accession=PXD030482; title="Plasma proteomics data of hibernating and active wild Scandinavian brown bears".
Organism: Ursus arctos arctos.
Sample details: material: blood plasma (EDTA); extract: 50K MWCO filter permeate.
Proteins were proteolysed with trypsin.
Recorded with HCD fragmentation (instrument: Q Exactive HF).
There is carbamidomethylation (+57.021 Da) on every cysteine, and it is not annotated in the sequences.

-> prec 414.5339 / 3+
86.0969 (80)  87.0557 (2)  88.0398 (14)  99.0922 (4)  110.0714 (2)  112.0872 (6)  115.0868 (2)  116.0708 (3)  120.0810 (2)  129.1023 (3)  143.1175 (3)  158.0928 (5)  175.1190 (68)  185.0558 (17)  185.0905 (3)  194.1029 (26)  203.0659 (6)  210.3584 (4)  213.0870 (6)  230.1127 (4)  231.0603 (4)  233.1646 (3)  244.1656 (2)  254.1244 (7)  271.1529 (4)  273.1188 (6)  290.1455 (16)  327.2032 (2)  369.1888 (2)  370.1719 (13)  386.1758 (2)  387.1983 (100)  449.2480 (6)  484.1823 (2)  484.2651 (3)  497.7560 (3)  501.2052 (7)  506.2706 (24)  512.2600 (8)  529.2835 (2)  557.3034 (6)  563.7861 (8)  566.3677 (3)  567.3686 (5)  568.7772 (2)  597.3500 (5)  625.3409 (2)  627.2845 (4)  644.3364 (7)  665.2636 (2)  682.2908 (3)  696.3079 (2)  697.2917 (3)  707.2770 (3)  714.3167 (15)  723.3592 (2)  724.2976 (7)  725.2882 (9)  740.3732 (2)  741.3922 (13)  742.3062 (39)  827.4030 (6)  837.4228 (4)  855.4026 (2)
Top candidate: DS(+27.99)NRPSGIPDR
P(correct): 60%
Runners-up: (+27.99)-DSNRPSGIPDR - 30%
These differ only in where the modification sits.
Measured neutral mass: 1240.580 Da
Marked peaks, assuming the first:
* 175.1190 = y1
* 290.1455 = y2
* 387.1983 = y3
* 194.1029 = y3²⁺
* 557.3034 = y5
* 644.3364 = y6
* 741.3922 = y7
* 449.2480 = y8²⁺
* 506.2706 = y9²⁺
* 563.7861 = y10²⁺
* 231.0603 = b2
* 501.2052 = b4
* 742.3062 = b7
* 855.4026 = b8
* 158.0928 = y1-NH3
* 273.1188 = y2-NH3
* 369.1888 = y3-H2O
* 370.1719 = y3-NH3
* 497.7560 = y9-NH3²⁺
* 484.1823 = b4-NH3
* 724.2976 = b7-H2O
* 725.2882 = b7-NH3
* 88.0398 = a1
* 203.0659 = a2
* 714.3167 = a7
* 827.4030 = a8
* 185.0905 = internal-PS
* 213.0870 = internal-PD
* 271.1529 = internal-NR
* 386.1758 = internal-S(+27.99)NR
* 86.0969 = imm L/I
* 87.0557 = imm N
* 112.0872 = imm R-NH3